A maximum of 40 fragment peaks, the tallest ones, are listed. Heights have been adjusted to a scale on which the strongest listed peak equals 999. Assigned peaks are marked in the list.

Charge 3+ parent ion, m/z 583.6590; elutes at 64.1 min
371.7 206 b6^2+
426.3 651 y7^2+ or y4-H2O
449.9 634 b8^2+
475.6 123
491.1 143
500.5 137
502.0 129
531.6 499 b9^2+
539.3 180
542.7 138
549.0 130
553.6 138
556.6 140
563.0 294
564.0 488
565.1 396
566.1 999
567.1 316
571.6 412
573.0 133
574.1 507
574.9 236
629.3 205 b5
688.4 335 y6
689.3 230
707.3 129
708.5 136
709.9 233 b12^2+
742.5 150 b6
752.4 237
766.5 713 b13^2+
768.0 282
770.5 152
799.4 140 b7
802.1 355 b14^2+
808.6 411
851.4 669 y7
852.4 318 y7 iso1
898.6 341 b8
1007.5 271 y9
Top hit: KLQQMLGVYDEILAK
ID confidence: 50%
Next best: KLQQMIGVYDEILAK (50%)
Precursor neutral mass: 1747.955 Da

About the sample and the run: Digest: trypsin. Fragmentation | CID. Expect fragment mass errors of up to 0.5 m/z.